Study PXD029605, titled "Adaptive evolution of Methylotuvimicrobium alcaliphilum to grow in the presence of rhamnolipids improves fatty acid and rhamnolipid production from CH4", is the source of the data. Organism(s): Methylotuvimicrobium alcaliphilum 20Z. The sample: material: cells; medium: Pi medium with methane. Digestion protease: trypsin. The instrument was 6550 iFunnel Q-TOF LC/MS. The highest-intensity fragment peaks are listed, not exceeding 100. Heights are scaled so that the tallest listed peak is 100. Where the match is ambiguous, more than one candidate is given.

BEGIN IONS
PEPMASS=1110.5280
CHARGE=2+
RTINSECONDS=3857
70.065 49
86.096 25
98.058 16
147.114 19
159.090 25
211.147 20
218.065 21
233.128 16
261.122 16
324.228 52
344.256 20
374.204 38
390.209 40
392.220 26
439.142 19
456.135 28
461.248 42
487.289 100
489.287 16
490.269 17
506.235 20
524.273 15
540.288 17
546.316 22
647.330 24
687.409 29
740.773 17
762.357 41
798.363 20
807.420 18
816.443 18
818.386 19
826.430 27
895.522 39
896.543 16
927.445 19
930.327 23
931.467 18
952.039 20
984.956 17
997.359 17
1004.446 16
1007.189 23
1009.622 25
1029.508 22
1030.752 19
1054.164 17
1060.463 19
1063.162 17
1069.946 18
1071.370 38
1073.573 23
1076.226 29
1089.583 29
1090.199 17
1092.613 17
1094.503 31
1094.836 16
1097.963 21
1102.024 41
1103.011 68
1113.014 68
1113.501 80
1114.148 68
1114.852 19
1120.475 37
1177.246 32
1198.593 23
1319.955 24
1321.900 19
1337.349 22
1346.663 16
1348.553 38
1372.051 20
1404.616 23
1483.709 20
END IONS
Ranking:
- YPIISIEDGLDQNDWAGWK, 99%
Mods: none; Explained intensity: 32%; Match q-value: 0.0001; Organism: Methylotuvimicrobium alcaliphilum
Ion assignments: 147.114 = y_1, 390.209 = y_3, 461.248 = y_4, 647.330 = y_5, 762.357 = y_6, 1004.446 = y_8, 1404.616 = y_12, 261.122 = b_2, 374.204 = b_3, 487.289 = b_4, 687.409 = b_6, 816.443 = b_7, 931.467 = b_8, 1198.593 = b_11-H2O, 233.128 = a_2, 1102.024 = precursor-NH3++, 324.228 = int. PII, 70.065 = imm P, 86.096 = imm L/I, 159.090 = imm W